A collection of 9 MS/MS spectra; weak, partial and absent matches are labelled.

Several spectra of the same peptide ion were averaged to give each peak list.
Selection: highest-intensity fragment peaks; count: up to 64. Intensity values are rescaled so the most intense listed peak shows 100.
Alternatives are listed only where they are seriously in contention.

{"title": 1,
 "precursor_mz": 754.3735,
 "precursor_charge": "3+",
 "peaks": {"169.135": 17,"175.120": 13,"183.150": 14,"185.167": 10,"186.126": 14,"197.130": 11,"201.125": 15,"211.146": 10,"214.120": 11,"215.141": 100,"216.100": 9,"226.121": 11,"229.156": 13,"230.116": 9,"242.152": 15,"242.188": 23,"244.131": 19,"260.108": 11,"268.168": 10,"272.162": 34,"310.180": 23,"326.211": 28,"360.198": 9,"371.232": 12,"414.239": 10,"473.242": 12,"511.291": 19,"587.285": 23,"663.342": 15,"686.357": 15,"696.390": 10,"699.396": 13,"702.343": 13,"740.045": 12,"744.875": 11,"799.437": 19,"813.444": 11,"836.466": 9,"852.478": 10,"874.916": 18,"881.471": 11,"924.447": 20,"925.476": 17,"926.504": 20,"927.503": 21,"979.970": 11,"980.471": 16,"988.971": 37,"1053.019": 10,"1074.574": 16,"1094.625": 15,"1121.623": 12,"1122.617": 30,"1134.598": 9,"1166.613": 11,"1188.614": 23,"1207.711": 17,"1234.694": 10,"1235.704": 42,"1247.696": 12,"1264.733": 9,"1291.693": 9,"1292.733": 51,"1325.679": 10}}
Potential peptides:
1. LK(carb)EVMEYHNFQLVNYYK (possible)
2. (carb)-LKEVMEYHNFQLVNYYK (possible)
The site of the modification is ambiguous.
Fragment assignments for the first candidate: 310.180 -> y2, 473.242 -> y3, 587.285 -> y4, 686.357 -> y5, 799.437 -> y6, 927.503 -> y7, 1074.574 -> y8, 1188.614 -> y9, 1325.679 -> y10, 663.342 -> y10++, 744.875 -> y11++, 874.916 -> y13++, 924.447 -> y14++, 988.971 -> y15++, 414.239 -> b3, 979.970 -> y15-H2O++, 980.471 -> y15-NH3++, 268.168 -> b2-NH3

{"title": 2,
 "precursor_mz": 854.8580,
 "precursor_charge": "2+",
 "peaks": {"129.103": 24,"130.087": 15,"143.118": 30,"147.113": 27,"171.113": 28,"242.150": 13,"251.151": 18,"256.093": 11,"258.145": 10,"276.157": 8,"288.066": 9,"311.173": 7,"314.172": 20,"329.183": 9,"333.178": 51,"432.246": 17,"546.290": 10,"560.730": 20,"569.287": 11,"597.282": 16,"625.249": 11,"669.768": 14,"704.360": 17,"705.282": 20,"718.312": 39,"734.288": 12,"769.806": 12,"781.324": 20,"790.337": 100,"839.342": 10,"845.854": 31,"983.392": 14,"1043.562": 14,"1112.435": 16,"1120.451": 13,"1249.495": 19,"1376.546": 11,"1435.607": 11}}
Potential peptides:
1. GIASMHC(gsh)SANVGEK (confident)
Fragment assignments: 147.113 -> y1, 276.157 -> y2, 333.178 -> y3, 432.246 -> y4, 546.290 -> y5, 704.360 -> y7, 1112.435 -> y8, 1249.495 -> y9, 625.249 -> y9++, 734.288 -> y11++, 769.806 -> y12++, 171.113 -> b2, 242.150 -> b3, 329.183 -> b4, 597.282 -> b6, 1376.546 -> b11, 129.103 -> y1-H2O, 130.087 -> y1-NH3, 258.145 -> y2-H2O, 311.173 -> b4-H2O, 143.118 -> a2, 569.287 -> a6, 845.854 -> precursor-H2O++

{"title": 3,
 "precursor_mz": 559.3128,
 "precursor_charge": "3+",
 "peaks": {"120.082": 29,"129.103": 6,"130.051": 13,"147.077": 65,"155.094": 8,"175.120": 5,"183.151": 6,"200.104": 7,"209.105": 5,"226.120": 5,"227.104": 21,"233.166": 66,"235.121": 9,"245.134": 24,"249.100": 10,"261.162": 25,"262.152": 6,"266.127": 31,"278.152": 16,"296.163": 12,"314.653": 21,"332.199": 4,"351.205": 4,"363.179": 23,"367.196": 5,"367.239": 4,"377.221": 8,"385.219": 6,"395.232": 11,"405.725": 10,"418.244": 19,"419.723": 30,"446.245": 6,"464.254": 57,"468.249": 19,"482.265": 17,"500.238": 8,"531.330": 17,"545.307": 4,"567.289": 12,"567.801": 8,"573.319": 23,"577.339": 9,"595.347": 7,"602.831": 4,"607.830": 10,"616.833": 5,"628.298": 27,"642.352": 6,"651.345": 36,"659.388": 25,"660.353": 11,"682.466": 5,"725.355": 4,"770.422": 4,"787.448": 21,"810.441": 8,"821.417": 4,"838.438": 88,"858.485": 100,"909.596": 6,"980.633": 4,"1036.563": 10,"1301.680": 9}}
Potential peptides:
1. RLDKF(no2)IAQQLGVSR (confident)
Fragment assignments: 175.120 -> y1, 262.152 -> y2, 418.244 -> y4, 531.330 -> y5, 659.388 -> y6, 787.448 -> y7, 858.485 -> y8, 385.219 -> b3, 770.422 -> y7-NH3, 120.082 -> Imm-F

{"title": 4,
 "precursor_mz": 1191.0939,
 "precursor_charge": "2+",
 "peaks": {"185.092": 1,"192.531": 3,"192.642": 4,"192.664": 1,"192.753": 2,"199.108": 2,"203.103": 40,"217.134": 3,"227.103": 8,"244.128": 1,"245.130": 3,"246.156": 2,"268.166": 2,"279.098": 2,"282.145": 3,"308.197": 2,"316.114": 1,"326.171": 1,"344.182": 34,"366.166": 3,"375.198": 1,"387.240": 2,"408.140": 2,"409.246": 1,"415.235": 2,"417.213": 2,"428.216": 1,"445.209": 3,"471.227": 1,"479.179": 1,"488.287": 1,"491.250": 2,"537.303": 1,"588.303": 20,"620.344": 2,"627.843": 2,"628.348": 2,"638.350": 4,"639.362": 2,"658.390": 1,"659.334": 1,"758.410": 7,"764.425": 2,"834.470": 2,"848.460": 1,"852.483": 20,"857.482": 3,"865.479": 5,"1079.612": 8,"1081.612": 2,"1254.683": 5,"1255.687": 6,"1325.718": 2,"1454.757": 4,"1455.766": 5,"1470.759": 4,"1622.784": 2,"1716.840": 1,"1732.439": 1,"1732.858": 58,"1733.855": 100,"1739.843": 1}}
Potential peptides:
1. MEFLKYDEAPSNVAQAVIEAR (probable)
Fragment assignments: 246.156 -> y2, 375.198 -> y3, 488.287 -> y4, 658.390 -> y6, 857.482 -> y8, 1254.683 -> y12, 627.843 -> y12++, 1325.718 -> y13, 1454.757 -> y14, 1732.858 -> y16, 628.348 -> y12++ iso1, 1255.687 -> y12 iso1, 1455.766 -> y14 iso1, 1733.855 -> y16 iso1

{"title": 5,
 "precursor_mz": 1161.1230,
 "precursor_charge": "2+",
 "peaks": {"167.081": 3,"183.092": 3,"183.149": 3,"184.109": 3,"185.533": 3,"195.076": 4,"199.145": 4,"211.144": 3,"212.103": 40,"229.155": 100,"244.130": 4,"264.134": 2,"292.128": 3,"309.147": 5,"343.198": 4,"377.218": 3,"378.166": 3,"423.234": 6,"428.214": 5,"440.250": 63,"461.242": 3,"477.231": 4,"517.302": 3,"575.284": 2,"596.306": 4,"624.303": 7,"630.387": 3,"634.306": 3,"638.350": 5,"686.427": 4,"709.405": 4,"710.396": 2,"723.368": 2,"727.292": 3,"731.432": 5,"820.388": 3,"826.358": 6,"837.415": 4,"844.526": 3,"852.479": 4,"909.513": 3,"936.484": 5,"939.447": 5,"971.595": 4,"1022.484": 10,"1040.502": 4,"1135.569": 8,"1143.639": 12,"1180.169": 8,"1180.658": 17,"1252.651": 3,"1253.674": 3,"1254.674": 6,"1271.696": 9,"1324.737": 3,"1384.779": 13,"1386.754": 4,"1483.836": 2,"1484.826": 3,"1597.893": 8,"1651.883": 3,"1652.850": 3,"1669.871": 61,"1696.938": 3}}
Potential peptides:
1. VVYDFVN(deam)VIQGDATLNQALIK (probable)
Fragment assignments: 686.427 -> y6, 971.595 -> y9, 1143.639 -> y11, 1271.696 -> y12, 1384.779 -> y13, 1483.836 -> y14, 199.145 -> b2, 477.231 -> b4, 624.303 -> b5, 723.368 -> b6, 1253.674 -> y12-H2O, 1254.674 -> y12-NH3, 820.388 -> b7-H2O, 596.306 -> a5, 1484.826 -> y14 iso1

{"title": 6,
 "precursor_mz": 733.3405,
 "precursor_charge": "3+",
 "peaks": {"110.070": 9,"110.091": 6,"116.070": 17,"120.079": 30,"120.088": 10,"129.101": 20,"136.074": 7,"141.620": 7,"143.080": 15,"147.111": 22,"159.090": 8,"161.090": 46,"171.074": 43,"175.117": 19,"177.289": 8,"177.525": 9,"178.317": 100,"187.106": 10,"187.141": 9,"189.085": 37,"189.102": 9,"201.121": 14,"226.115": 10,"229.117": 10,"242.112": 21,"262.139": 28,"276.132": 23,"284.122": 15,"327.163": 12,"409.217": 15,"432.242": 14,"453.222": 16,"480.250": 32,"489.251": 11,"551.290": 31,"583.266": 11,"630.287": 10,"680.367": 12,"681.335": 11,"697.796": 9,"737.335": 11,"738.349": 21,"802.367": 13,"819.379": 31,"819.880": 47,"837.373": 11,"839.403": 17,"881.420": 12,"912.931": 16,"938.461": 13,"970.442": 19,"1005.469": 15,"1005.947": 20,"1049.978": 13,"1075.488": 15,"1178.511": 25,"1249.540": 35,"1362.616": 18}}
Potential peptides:
1. TSADSVFQIACHEETFGLDK (confident)
Fragment assignments: 147.111 -> y1, 262.139 -> y2, 432.242 -> y4, 680.367 -> y6, 938.461 -> y8, 1075.488 -> y9, 1178.511 -> y10, 1249.540 -> y11, 1362.616 -> y12, 819.379 -> y14++, 1005.469 -> y18++, 189.085 -> b2, 129.101 -> y1-H2O, 737.335 -> y13-NH3++, 171.074 -> b2-H2O, 242.112 -> b3-H2O, 161.090 -> a2, 110.070 -> Imm-H, 120.079 -> Imm-F, 819.880 -> y14++ iso1

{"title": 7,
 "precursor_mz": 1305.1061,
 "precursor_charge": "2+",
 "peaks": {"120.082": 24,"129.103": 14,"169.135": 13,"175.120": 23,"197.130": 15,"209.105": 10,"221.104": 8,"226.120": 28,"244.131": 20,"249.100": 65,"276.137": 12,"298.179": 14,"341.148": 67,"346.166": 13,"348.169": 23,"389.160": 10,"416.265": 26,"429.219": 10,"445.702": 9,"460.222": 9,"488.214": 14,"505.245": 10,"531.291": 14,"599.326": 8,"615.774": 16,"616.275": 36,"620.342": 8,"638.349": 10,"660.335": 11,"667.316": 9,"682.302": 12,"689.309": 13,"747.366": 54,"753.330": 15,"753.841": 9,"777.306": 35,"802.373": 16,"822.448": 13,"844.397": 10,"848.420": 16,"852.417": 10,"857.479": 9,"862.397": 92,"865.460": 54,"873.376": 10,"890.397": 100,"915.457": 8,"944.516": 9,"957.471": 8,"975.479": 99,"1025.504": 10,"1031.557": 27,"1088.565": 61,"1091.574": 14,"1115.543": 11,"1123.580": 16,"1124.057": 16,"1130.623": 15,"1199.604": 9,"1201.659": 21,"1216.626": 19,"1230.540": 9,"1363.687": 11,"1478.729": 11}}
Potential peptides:
1. AHHMDANLP(ox)QDFQILDSEDQLR (confident)
Fragment assignments: 175.120 -> y1, 416.265 -> y3, 531.291 -> y4, 660.335 -> y5, 747.366 -> y6, 862.397 -> y7, 975.479 -> y8, 1088.565 -> y9, 1216.626 -> y10, 1363.687 -> y11, 1478.729 -> y12, 209.105 -> b2, 346.166 -> b3, 777.306 -> b7, 890.397 -> b8, 957.471 -> y8-H2O, 1199.604 -> y10-NH3, 873.376 -> b8-NH3, 276.137 -> FQ internal, 120.082 -> Imm-F

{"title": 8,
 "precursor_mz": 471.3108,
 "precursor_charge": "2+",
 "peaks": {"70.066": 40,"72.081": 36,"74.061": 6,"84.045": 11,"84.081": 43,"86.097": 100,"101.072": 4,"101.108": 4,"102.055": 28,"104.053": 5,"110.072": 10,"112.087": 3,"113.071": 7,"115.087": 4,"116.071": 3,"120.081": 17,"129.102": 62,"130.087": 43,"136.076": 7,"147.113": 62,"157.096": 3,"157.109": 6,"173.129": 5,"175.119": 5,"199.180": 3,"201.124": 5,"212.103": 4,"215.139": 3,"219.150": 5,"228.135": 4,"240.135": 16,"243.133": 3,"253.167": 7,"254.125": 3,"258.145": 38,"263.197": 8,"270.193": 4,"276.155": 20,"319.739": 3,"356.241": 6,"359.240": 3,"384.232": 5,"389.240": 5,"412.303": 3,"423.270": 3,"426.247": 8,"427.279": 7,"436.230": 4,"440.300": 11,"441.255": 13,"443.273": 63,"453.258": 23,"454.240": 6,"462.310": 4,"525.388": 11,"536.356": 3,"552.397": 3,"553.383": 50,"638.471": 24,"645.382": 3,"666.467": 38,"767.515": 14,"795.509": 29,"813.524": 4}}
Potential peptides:
1. LRGIIIEK (confident)
Fragment assignments: 147.113 -> y1, 276.155 -> y2, 389.240 -> y3, 270.193 -> b2, 440.300 -> b4, 553.383 -> b5, 666.467 -> b6, 795.509 -> b7, 129.102 -> y1-H2O, 130.087 -> y1-NH3, 258.145 -> y2-H2O, 253.167 -> b2-NH3, 423.270 -> b4-NH3, 536.356 -> b5-NH3, 412.303 -> a4, 525.388 -> a5, 638.471 -> a6, 767.515 -> a7, 462.310 -> precursor-H2O++, 215.139 -> IE-CO internal, 243.133 -> IE internal, 84.045 -> Imm-E-H2O, 84.081 -> Imm-K-NH3, 86.097 -> Imm-L/I, 101.108 -> Imm-K, 102.055 -> Imm-E, 112.087 -> Imm-R-NH3

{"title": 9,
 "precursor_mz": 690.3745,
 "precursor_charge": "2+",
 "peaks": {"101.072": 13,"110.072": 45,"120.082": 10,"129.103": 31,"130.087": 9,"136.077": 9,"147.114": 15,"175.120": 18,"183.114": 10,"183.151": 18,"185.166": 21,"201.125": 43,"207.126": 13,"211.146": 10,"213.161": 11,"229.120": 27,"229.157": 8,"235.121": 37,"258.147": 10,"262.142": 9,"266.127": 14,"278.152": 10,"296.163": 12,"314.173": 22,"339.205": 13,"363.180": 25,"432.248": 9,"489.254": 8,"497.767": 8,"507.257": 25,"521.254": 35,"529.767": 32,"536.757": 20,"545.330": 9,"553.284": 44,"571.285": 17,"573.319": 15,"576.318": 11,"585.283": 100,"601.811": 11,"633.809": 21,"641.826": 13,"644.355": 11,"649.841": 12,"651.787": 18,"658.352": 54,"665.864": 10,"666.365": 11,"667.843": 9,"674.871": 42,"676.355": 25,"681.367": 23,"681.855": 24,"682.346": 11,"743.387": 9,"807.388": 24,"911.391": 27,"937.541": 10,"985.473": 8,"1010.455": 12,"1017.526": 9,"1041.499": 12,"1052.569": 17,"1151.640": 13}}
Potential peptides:
1. EVVDTYKIGIDK (confident)
Fragment assignments: 147.114 -> y1, 262.142 -> y2, 432.248 -> y4, 545.330 -> y5, 937.541 -> y8, 1052.569 -> y9, 1151.640 -> y10, 576.318 -> y10++, 229.120 -> b2, 129.103 -> y1-H2O, 130.087 -> y1-NH3, 201.125 -> a2, 681.367 -> precursor-H2O++, 136.077 -> Imm-Y

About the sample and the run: The sample was prepared from Escherichia coli. Method used for fragmentation: HCD.